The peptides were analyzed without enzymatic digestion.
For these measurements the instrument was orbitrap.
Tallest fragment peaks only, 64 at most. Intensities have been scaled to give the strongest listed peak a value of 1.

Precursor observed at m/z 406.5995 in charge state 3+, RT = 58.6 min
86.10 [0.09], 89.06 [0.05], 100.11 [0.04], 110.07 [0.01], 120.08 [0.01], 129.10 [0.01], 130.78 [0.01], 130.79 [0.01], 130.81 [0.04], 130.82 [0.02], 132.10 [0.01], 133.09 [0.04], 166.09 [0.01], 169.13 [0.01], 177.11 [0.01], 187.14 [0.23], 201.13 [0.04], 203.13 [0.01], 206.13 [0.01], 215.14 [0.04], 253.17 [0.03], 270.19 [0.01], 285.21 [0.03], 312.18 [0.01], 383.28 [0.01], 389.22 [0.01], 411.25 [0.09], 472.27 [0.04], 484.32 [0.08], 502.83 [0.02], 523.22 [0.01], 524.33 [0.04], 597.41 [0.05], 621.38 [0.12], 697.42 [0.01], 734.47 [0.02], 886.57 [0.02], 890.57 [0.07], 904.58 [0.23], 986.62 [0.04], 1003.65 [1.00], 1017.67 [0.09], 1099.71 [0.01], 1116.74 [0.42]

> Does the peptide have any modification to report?
Nope.

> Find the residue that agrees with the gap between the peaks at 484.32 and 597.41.
A gap of 113.09 fits leucine or isoleucine (L/I), residue mass 113.08.

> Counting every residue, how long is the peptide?
10 amino acid residues.

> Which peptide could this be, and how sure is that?
TLIRIPLHRV
Match probability: 99%
Not ruled out: n/a

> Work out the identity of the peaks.
411.25  y3+
206.13  y3++
524.33  y4+
621.38  y5+
734.47  y6+
890.57  y7+
1003.65  y8+
1116.74  y9+
215.14  b2+
484.32  b4+
597.41  b5+
986.62  y8-NH3+
1099.71  y9-NH3+
187.14  a2+
270.19  int(IR)
383.28  int(LIR)
86.10  imm(L/I)
110.07  imm(H)

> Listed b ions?
b2, b4 and b5.